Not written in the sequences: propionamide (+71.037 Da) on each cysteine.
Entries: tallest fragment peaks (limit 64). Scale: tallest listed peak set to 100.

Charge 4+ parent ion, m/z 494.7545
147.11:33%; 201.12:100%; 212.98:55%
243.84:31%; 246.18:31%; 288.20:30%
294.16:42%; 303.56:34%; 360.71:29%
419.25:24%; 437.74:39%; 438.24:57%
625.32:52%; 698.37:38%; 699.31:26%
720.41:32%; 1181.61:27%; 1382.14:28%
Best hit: GHVFEETQVAGTPMFVVK
Confidence: probable
Mods: none; Molecular formula: C90H138N22O26S; Precursor error: +0.8 ppm; Intensity explained: 27%; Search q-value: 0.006; Organism: Bos taurus; Measured neutral mass: 1974.989 Da; Stretches of unproven order: G1-V3, F4-E6, T7-T12, P13-V16
Ion assignments: y1 147.11, y2 246.18, b3 294.16, y6++ 360.71, b6 699.31, y6 720.41

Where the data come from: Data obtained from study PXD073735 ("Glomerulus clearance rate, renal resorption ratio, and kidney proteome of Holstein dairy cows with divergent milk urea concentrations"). The sample material stems from Bos taurus. The sample: strain: German Holstein; material: kidney cortex and medulla; medium: total mixed ration, 15% crude protein. Cleavage enzyme: trypsin. The mass spectrometer used for acquisition was Q Exactive HF.